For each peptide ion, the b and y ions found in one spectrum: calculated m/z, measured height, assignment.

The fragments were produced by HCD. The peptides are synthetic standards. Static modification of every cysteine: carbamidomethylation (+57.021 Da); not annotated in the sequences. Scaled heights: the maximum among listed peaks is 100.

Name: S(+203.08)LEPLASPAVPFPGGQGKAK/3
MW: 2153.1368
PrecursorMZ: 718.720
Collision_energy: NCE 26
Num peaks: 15
371.714 2 y8^2+
493.775 10 y10^2+
627.354 9 y13^2+
670.870 8 y14^2+
706.388 11 y15^2+
742.421 16 y8
811.457 100 y17^2+
875.978 19 y18^2+
986.542 44 y10
1085.610 5 y11
1156.647 2 y12
1253.700 31 y13
1340.732 18 y14
1411.769 6 y15
1621.906 2 y17

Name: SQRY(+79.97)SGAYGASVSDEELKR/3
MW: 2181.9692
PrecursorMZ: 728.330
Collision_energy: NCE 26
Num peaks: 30
175.119 14 y1
303.214 3 y2
337.695 4 y5^2+
416.298 4 y3
438.725 22 y7^2+
488.259 17 y8^2+
497.195 13 b8^2+
525.706 33 b9^2+
531.775 25 y9^2+
545.341 4 y4
561.224 30 b10^2+
567.293 18 y10^2+
595.804 15 y11^2+
604.740 30 b11^2+
654.274 3 b12^2+
674.383 13 y5
677.336 21 y12^2+
697.790 5 b13^2+
789.410 27 y6
830.319 30 b7
876.442 100 y7
884.346 5 b16^2+
940.889 4 b17^2+
975.511 31 y8
993.383 17 b8
1050.404 14 b9
1062.543 43 y9
1121.441 16 b10
1133.580 5 y10
1190.601 7 y11

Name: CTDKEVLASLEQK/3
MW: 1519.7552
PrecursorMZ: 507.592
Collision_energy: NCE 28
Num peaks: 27
147.113 9 y1
259.153 4 y4^2+
262.086 5 b2
275.171 15 y2
302.669 5 y5^2+
317.629 5 b5^2+
338.187 9 y6^2+
367.163 16 b6^2+
377.113 2 b3
394.729 5 y7^2+
404.214 15 y3
423.705 15 b7^2+
459.223 7 b8^2+
502.740 4 b9^2+
505.208 5 b4
517.298 20 y4
559.282 2 b10^2+
604.330 82 y5
630.346 7 y11^2+
634.250 29 b5
675.367 100 y6
680.870 4 y12^2+
733.319 71 b6
788.451 25 y7
846.403 16 b7
917.440 4 b8
1004.472 2 b9

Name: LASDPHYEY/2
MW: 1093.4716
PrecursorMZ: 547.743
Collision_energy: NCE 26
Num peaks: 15
182.081 10 y1
185.128 59 b2
272.160 5 b3
387.187 8 b4
455.682 3 y7^2+
457.206 3 b8^2+
474.187 3 y3
491.201 2 y8^2+
611.246 6 y4
708.299 100 y5
784.362 2 b7
823.326 6 y6
910.358 64 y7
913.405 6 b8
981.395 37 y8

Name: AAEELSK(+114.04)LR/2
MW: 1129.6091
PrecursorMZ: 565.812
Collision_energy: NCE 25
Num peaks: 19
143.081 31 b2
175.119 14 y1
272.124 21 b3
288.203 19 y2
309.190 1 y4^2+
365.732 4 y5^2+
401.167 29 b4
430.253 2 y6^2+
494.775 27 y7^2+
514.251 14 b5
530.341 19 y3
601.283 3 b6
617.373 100 y4
730.457 61 y5
843.421 5 b7
859.500 55 y6
956.505 5 b8
988.542 29 y7
1059.579 1 y8